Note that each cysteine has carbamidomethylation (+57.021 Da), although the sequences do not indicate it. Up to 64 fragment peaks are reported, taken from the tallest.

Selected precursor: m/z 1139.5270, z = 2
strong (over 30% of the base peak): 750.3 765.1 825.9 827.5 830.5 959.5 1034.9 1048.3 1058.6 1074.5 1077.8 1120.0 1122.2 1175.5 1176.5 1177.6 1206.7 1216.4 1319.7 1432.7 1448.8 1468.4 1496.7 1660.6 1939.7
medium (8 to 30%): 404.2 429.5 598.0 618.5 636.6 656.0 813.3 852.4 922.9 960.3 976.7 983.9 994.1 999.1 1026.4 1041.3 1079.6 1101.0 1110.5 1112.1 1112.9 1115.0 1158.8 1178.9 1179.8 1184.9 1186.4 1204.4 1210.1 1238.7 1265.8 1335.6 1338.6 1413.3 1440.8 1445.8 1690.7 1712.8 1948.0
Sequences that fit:
1. PLQLNSEGTYTDEPDSQANAK | 0.99
PTMs: none; Elemental formula: C95H148N26O39; Cleavages seen: 10 of 20; Protein: Tyrosinase copper-binding domain-containing protein (KP509_03G064800, A0A8T2V7L2); Location: 396-416; Observed mass: 2277.039 Da
Ions assigned: 830.5 [y8+], 1074.5 [y10+], 959.5 [y9+], 1319.7 [b12+], 1496.7 [y14+], 1448.8 [b13+], 1939.7 [y18+], 1034.9 [y19++], 1175.5 [y11+], 1712.8 [y16+], 1338.6 [y12+], 960.3 [y9+ isotope], 618.5 [y6+]

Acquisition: This sample is of Ceratopteris richardii origin. Sample conditions: run type: fraction series; material: frond extract; extract: native extract, size exclusion chromatography. The peptides result from digestion with trypsin. What were the spectra measured on? Orbitrap Fusion. Fragment m/z values are accurate only to about 0.5.